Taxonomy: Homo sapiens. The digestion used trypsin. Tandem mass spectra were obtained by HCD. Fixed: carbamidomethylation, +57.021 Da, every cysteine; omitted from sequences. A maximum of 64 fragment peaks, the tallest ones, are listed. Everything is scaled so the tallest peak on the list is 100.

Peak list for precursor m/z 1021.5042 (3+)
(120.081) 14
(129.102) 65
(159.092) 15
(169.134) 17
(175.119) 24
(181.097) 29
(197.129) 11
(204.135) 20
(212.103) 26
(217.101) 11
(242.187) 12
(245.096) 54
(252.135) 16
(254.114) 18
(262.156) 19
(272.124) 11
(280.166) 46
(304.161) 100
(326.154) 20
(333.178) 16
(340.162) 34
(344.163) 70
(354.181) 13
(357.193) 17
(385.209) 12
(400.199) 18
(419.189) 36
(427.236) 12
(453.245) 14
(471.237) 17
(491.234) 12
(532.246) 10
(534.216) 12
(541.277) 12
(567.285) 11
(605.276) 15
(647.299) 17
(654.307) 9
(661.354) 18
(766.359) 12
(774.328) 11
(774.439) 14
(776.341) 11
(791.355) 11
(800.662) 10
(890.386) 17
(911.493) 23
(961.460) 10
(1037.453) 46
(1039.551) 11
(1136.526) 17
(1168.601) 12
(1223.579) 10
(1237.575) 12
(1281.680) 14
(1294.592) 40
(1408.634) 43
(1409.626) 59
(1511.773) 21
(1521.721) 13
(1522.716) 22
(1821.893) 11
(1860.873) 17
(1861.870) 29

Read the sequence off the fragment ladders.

In neutral form, the 3+ precursor at m/z 1021.5042 has a mass of 3061.491 Da.

y series, read from the C-terminus, starting from water plus a proton (19.018):
y1 175.119: +156.101 = R
y2 304.161: +129.042 = E
y3 419.189: +115.028 = D
y4 534.216: +115.027 = D
y5 647.299: +113.083 = L/I
y6 776.341: +129.042 = E
y7 890.386: +114.045 = N
y8 1037.453: +147.067 = F
y9 1136.526: +99.073 = V
y10 1237.575: +101.049 = T
y11 1294.592: +57.017 = G
y12 1408.634: +114.042 = N
y13 1521.721: +113.087 = L/I
y? 1860.873: +339.152 = an unassigned stretch
What remains between the final y ion and the whole peptide (MH+)? 1201.63 = an unassigned stretch

b series, reading in from the N-terminus, initial value a proton (1.007):
b2 245.096: +244.089 = a gap that could be D + E, or M(+15.99) + P
b3 344.163: +99.067 = V
b4 491.234: +147.071 = F
b5 605.276: +114.042 = N
b6 791.355: +186.079 = W
b8 961.460: +170.105 = a gap that could be A + V, or G + L/I

b 961.460 plus y 1860.873 differs from the neutral mass plus two protons by 241.17 = a gap that could be K + L/I

These singly charged ions give only part of the sequence: (244.089 Da)VFNW(170.105 Da)(241.17 Da)(339.152 Da)LNGTVFNELDDER. L is written for L/I.

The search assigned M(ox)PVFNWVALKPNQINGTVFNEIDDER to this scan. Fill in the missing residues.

244.089: M(ox)P, 244.088 by calculation
170.105: VA, 170.106 by calculation
241.17: LK, 241.179 by calculation
339.152: PNQ, 339.154 by calculation
The whole peptide comes to 3061.497 Da, against 3061.491 measured.

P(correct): 99%
Matched peaks: imm(F) at 120.08; imm(W) at 159.09; internal-PV-28 at 169.13; y1 at 175.12; b2-64 at 181.10; internal-PV at 197.13; internal-PN at 212.10; a2 at 217.10; internal-LK at 242.19; b2 at 245.10; b3-64 at 280.17; y2 at 304.16; b3-18 at 326.15; internal-PNQ at 340.16; b3 at 344.16; internal-WVA at 357.19; internal-NWV at 400.20; y3 at 419.19; b4-64 at 427.24; internal-PNQI at 453.25; internal-NWVA at 471.24; b4 at 491.23; y4 at 534.22; b5-64 at 541.28; internal-PNQIN at 567.29; b5 at 605.28; y5 at 647.30; b6-17 at 774.33; y6 at 776.34; b6 at 791.36; y7 at 890.39; b8 at 961.46; y8 at 1037.45; y9 at 1136.53; y10 at 1237.58; b11-18 at 1281.68; y11 at 1294.59; y12 at 1408.63; y12 iso1 at 1409.63; y13 at 1521.72; y13 iso1 at 1522.72; y16 at 1860.87; y16 iso1 at 1861.87